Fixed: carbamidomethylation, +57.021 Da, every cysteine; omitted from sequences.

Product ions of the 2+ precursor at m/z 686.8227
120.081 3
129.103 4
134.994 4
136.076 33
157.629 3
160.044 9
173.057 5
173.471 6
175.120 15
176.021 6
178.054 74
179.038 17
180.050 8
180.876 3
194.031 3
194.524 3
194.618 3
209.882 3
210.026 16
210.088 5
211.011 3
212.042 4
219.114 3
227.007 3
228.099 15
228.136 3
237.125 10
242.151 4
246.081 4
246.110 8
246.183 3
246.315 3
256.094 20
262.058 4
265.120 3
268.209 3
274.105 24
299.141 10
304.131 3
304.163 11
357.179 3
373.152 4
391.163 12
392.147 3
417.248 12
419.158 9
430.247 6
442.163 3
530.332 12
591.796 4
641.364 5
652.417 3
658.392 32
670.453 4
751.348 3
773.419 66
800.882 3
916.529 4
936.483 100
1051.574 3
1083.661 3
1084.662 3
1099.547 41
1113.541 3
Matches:
  DGTYYDQLLER: almost certain
Mods: none
Elemental formula: C60H89N15O22
Precursor mass error: +0.1 ppm
Explained intensity: 60%
Source protein: Putative hydroxylamine oxidoreductase hao (hao, Q1Q5N7)
Residues: 95-105
Organism: Kuenenia stuttgartiensis
Observed mass: 1371.631 Da
Cleavage: one end was not made by the enzyme
Peak annotations: 175.120 (y1), 304.163 (y2), 417.248 (y3), 530.332 (y4), 658.392 (y5), 773.419 (y6), 936.483 (y7), 1099.547 (y8), 173.057 (b2), 274.105 (b3), 641.364 (y5-NH3), 591.796 (y9-H2O++), 256.094 (b3-H2O), 419.158 (b4-H2O), 246.110 (a3), 237.125 (internal-TY-CO), 242.151 (internal-QL), 265.120 (internal-TY), 357.179 (internal-DQL), 442.163 (internal-YYD), 136.076 (imm. Y)

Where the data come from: Sample organism: Candidatus Kuenenia stuttgartensis. Conditions of this sample: run type: fraction series; strain: CSTR1; material: cell extract; extract: size exclusion fraction F4 (0.5 mL); fraction: F4. The digest was prepared with trypsin. These are HCD spectra acquired on Orbitrap Fusion.